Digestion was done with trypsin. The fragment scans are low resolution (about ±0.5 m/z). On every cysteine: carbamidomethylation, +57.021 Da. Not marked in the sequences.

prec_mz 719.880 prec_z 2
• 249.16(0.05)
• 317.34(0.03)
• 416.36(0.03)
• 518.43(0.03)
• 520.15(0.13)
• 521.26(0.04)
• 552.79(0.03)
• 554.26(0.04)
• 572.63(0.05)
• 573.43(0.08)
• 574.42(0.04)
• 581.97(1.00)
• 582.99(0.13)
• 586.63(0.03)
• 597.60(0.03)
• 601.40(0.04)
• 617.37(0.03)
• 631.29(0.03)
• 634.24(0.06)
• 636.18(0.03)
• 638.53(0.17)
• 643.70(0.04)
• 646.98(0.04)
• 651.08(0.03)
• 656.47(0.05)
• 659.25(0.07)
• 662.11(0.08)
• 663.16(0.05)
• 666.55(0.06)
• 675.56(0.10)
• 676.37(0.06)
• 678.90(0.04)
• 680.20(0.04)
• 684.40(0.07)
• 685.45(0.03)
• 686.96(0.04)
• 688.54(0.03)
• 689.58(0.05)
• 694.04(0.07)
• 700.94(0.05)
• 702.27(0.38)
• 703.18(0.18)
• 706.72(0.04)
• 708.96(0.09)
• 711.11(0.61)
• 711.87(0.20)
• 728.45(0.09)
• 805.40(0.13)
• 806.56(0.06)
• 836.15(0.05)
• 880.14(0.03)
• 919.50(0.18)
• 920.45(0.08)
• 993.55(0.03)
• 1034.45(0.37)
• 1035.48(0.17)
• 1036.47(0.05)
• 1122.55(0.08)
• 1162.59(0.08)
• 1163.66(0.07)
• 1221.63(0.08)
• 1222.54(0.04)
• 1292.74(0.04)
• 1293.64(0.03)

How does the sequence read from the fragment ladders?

A precursor at m/z 719.880 with charge 2+ means a neutral mass of 1437.745 Da.

y-ion series, C-terminus onward, starting at 19.018 (water plus a proton):
y? 317.34: +298.32 = a stretch that the mass alone does not identify
y? 416.36: +99.02 = V
y? 631.29: +214.93 = a gap, perhaps K/Q + S, or N + T
y? 805.40: +174.11 = tentatively S + S
y? 919.50: +114.10 = N
y? 1034.45: +114.95 = D
y? 1162.59: +128.14 = K/Q
Delta mass, final y ion to intact peptide (MH+): 276.16 = a gap, perhaps E + F, or E + M(+15.99), or L/I + Y

b series, reading in from the N-terminus, initial value a proton (1.007):
b? 520.15: +519.14 = a stretch that the mass alone does not identify
b? 634.24: +114.09 = N
b? 1122.55: +488.31 = a stretch that the mass alone does not identify
b? 1221.63: +99.08 = V
b? 1292.74: +71.11 = A
From the last b ion to the whole peptide (MH+, less water): 128.00 = K/Q

So far the sequence reads [276.16](K/Q)DN[174.11][214.93]VVA(K/Q), with masses in place of the unread parts.

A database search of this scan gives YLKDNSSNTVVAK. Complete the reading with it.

YL accounts for the 276.16 gap (calc. 276.147).
SS accounts for the 174.11 gap (calc. 174.064).
NT accounts for the 214.93 gap (calc. 215.091).
Total: 1437.746 Da calculated, 1437.745 Da from the precursor.

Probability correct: 0.99
Ion assignments:
y3 317.34
y4 416.36
y6 631.29
y8 805.40
y9 919.50
y10 1034.45
y11 1162.59
y11++ 581.97
y12++ 638.53
b4 520.15
b5 634.24
b10 1122.55
b11 1221.63
b12 1292.74
b5-NH3 617.37
a2 249.16
precursor-H2O++ 711.11
b4 13C 521.26
y8 13C 806.56
y9 13C 920.45
y10 13C 1035.48
y11 13C 1163.66
b11 13C 1222.54
b12 13C 1293.64